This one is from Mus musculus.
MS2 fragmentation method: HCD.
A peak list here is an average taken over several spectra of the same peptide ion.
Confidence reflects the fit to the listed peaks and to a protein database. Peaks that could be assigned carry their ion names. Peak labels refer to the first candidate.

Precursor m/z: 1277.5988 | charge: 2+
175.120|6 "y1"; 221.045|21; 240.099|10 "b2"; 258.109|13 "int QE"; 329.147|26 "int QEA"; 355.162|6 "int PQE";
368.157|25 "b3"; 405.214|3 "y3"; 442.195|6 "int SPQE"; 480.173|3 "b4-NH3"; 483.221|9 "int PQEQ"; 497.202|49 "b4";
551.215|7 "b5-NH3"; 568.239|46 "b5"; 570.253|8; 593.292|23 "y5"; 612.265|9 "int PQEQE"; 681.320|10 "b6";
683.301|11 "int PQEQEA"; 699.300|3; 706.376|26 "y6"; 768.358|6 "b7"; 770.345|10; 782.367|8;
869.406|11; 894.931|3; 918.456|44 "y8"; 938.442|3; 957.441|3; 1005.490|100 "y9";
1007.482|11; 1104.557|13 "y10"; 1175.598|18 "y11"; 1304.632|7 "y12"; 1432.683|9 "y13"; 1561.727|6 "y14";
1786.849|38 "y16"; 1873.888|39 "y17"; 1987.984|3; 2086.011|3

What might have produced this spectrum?
#1 Q[-17.0265]QQEAISPQEQEAVSPDISTTER - almost certain

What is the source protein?
Collagen alpha-2(VI) chain (Col6a2, Q02788), residues 26 to 48.